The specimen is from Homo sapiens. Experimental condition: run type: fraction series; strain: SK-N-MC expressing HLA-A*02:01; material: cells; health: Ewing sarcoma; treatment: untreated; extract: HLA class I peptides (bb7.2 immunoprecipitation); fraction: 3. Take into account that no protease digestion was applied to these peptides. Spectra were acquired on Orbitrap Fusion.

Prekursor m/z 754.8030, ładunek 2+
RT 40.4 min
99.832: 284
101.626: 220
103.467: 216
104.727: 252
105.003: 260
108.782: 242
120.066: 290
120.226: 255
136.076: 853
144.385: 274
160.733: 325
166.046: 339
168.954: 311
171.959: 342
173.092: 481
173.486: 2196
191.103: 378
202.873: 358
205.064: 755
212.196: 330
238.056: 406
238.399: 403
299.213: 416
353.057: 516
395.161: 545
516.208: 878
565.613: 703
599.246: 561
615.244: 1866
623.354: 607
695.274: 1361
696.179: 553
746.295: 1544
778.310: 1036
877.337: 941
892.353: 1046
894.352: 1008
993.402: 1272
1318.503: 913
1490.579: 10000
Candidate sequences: {"GQDNTTNYGYGM(ox)AT": "99%"}
Mods: oxidation on M12
Elemental formula: C61H89N17O26S
Precursor error: +1.9 ppm
Matched intensity: 35%
Bond coverage: 7 of 13
Species: Homo sapiens
Neutral mass: 1507.591 Da
Order not fixed by the main ion series: G1-T5, G9-Y10, G11-M12
Peak assignments: 120.066 is y1, 136.076 is immonium Y, 173.092 is y2-18, 191.103 is y2, 395.161 is y4, 516.208 is b5, 599.246 is b6-18, 615.244 is y6, 746.295 is precursor-17^2, 778.310 is y7, 877.337 is b8-17, 892.353 is y8, 993.402 is y9, 1318.503 is b12